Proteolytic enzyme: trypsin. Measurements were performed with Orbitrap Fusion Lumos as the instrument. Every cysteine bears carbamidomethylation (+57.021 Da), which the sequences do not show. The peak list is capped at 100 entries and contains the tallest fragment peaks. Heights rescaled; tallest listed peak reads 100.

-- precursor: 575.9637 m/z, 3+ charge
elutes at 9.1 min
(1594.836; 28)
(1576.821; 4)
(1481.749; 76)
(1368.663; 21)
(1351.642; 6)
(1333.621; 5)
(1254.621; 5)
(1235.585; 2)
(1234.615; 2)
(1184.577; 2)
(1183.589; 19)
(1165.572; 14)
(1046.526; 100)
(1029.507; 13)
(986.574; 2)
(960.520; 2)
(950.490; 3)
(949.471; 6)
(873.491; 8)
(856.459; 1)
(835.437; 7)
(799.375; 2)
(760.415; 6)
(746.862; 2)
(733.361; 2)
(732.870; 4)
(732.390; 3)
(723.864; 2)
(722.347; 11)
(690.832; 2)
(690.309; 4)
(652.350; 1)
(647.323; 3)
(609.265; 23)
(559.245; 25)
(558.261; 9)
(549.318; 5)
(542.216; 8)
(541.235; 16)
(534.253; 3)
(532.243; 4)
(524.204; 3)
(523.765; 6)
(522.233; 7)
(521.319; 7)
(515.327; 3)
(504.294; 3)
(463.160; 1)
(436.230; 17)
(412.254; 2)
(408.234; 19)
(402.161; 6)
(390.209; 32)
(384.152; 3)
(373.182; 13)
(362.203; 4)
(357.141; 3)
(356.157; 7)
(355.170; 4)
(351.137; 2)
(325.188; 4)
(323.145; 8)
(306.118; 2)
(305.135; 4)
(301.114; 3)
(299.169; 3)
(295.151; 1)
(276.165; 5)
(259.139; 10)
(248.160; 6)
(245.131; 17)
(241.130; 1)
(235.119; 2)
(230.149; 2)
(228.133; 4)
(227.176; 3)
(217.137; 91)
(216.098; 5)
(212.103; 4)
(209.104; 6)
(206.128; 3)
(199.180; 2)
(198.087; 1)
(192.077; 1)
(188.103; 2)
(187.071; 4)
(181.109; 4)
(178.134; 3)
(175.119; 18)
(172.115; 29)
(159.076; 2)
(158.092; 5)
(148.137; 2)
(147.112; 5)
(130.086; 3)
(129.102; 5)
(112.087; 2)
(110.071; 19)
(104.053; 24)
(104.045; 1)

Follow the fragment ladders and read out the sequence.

The neutral mass is 1724.869 Da for the 3+ precursor at m/z 575.9637.

y ions, from the C-terminus, starting at water plus a proton (19.018):
y1 147.112: +128.094 = K
y2 248.160: +101.048 = T
y3 362.203: +114.043 = N
y4 522.233: +160.030 = C(+57.02)
y5 609.265: +87.032 = S
y6 722.347: +113.082 = L/I
y7 835.437: +113.090 = L/I
y8 949.471: +114.034 = N
y9 1046.526: +97.055 = P
y10 1183.589: +137.063 = H
y11 1254.621: +71.032 = A
y12 1368.663: +114.042 = N
y13 1481.749: +113.086 = L/I
y14 1594.836: +113.087 = L/I
Last y ion to whole peptide (MH+): 131.04 = M

Match: MLLNAHPNLLSCNTK, calculated mass 1724.870 Da. These steps cannot tell L from I.

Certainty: confident
Peak assignments:
104.053 → imm. M
110.071 → imm. H
129.102 → y1-H2O
130.086 → y1-NH3
147.112 → y1
181.109 → int(AH-CO)
188.103 → int(NT-CO)
198.087 → int(NT-H2O)
199.180 → int(LL-CO)
209.104 → int(AH)
212.103 → int(PN)
216.098 → int(NT)
217.137 → a2
227.176 → int(LL)
228.133 → int(LN)
230.149 → y2-H2O
235.119 → int(HP)
245.131 → b2
248.160 → y2
299.169 → int(LNA)
305.135 → y5(2+)
323.145 → int(NAH)
325.188 → int(PNL)
362.203 → y3
412.254 → int(LLNA)
436.230 → int(LNAH)
463.160 → int(SCNT)
522.233 → y4
523.765 → y9(2+)
609.265 → y5
722.347 → y6
732.870 → y13-NH3(2+)
835.437 → y7
949.471 → y8
1029.507 → y9-NH3
1046.526 → y9
1165.572 → y10-H2O
1183.589 → y10
1254.621 → y11
1351.642 → y12-NH3
1368.663 → y12
1481.749 → y13
1576.821 → y14-H2O
1594.836 → y14